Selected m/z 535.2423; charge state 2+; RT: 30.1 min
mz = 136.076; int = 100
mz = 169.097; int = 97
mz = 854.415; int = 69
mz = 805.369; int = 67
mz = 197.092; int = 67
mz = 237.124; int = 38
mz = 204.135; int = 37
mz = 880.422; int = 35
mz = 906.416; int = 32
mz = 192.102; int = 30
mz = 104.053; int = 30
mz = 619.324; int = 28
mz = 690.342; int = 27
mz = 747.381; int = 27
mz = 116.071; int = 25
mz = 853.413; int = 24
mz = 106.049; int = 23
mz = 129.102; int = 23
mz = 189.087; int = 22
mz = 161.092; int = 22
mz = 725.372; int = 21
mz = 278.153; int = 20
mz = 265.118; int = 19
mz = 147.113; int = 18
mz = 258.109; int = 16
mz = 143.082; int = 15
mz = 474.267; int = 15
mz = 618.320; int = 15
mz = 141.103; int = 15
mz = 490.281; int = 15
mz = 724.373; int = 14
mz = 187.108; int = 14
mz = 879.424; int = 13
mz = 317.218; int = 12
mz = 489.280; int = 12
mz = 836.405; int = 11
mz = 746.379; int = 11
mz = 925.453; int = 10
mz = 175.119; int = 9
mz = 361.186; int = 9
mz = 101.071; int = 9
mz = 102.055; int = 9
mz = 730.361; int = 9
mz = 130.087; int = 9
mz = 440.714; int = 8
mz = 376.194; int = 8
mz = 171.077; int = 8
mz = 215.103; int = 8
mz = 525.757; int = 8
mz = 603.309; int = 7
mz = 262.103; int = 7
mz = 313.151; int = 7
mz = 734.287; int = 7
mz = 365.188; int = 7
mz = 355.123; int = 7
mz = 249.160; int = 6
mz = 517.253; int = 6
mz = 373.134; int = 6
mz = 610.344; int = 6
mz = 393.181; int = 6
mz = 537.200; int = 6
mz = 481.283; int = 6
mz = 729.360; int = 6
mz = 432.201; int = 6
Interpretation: YTDSELGER
Probability: 99%
Modified residues: none; Theoretical neutral mass: 1068.4724 Da; Backbone bonds with an ion: 7 of 8; From protein: Glutamate synthase large subunit (gltB, A0ABT6TBD1); Stretches of unproven order: G7-E8
Identified fragments:
102.055: E immonium
136.076: Y immonium
175.119: y1
237.124: a2
265.118: b2
361.186: y3
474.267: y4
603.309: y5
690.342: y6
805.369: y7
906.416: y8

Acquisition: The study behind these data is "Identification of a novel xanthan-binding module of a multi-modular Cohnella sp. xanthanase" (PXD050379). In terms of species, the sample is from Cohnella sp. Recorded for this sample: strain: 56 VKM B-36720; genome: JAZDQE000000000; material: culture supernatant (secretome); extract: in-gel tryptic digest. Enzymatic digestion was performed using trypsin. Acquisition: HCD on Q Exactive HF.